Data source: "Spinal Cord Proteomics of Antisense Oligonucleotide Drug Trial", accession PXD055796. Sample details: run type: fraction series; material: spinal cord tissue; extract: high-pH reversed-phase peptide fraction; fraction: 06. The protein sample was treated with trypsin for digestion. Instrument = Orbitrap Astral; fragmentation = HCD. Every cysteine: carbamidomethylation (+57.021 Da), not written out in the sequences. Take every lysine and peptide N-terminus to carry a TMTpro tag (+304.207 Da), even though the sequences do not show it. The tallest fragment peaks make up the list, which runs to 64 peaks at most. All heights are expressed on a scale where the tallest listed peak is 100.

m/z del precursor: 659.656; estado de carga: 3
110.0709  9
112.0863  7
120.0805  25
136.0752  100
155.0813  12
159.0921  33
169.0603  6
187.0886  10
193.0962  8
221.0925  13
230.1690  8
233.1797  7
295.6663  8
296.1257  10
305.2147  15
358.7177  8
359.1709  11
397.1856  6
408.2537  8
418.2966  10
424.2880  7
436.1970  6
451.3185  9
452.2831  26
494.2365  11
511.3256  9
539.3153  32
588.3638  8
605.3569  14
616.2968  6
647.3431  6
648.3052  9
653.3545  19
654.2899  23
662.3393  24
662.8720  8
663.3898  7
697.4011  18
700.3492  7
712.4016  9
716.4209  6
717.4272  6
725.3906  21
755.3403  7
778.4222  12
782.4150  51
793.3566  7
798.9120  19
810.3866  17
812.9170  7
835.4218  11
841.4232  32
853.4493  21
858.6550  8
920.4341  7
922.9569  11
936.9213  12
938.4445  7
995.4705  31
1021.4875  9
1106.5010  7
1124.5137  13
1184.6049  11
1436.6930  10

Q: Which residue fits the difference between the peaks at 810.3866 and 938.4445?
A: With a residue mass of 128.0586, glutamine (Q) matches the gap of 128.0579.

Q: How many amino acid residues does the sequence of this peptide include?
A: 16 residues long.

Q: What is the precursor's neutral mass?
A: Computed: 1975.946 Da. Method: (m/z − 1.00728) × 3.

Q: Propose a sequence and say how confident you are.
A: FSWGAEGQRPGFGYGG
Conf.: confident, 99%
Also possible: nothing close

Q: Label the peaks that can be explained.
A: 296.1257 (y3), 654.2899 (y7), 810.3866 (y8), 938.4445 (y9), 995.4705 (y10), 1124.5137 (y11), 452.2831 (b1), 539.3153 (b2), 725.3906 (b3), 782.4150 (b4), 853.4493 (b5), 662.3393 (b9 2+), 812.9170 (b12 2+), 841.4232 (b13 2+), 922.9569 (b14 2+), 793.3566 (y8-NH3), 397.1856 (y8-NH3 2+), 1106.5010 (y11-H2O), 424.2880 (a1), 511.3256 (a2), 697.4011 (a3), 155.0813 (int(PG)), 193.0962 (int(GY-CO)), 221.0925 (int(GY)), 359.1709 (int(PGFG)), 112.0863 (immonium R-NH3), 120.0805 (immonium F), 136.0752 (immonium Y), 159.0921 (immonium W), 305.2147 (tag ion)

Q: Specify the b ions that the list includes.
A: b1, b2, b3, b4, b5, b9, b12, b13 and b14.